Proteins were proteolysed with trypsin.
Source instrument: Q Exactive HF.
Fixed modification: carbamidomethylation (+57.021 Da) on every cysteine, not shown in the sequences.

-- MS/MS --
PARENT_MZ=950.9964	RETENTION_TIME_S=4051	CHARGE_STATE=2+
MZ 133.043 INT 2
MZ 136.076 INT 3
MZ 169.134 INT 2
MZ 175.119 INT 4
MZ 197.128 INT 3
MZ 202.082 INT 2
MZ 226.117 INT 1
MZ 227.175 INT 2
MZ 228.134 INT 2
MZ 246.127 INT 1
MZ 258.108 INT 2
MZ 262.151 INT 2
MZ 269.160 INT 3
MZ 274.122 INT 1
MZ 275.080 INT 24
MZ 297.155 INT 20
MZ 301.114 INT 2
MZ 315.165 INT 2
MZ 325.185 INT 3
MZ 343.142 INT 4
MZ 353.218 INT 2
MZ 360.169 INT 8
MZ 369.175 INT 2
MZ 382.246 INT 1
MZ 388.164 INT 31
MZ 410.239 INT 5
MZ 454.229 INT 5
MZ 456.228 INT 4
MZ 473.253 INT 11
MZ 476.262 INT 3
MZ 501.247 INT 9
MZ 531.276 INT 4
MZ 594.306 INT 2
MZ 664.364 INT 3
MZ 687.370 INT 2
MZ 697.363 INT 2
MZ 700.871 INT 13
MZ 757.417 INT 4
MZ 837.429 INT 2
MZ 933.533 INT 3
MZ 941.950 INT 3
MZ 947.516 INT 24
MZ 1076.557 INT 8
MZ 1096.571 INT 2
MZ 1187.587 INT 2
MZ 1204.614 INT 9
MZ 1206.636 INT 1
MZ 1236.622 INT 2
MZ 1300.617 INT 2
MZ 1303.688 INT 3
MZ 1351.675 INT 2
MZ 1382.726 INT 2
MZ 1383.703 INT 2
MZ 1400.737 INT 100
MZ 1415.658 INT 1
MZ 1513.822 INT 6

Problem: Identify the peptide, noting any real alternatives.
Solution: GGCIIPVQEPSVTTSLSR (confident, 99%)

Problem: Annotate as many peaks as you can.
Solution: 175.119: y1, 262.151: y2, 664.364: y6, 947.516: y9, 1076.557: y10, 1204.614: y11, 1303.688: y12, 1400.737: y13, 700.871: y13++, 1513.822: y14, 757.417: y14++, 275.080: b3, 388.164: b4, 501.247: b5, 697.363: b7, 1187.587: y11-NH3, 1382.726: y13-H2O, 1383.703: y13-NH3, 360.169: a4, 473.253: a5, 169.134: int. PV-CO, 197.128: int. PV, 227.175: int. II, 228.134: int. VQ, 246.127: int. CI-CO, 258.108: int. QE, 274.122: int. CI, 325.185: int. PVQ, 454.229: int. PVQE, 133.043: imm(C(cam))

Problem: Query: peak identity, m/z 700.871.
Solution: The peak at m/z 700.871 comes from y13++, that is, the last 13 residues (PVQEPSVTTSLSR), charge 2+.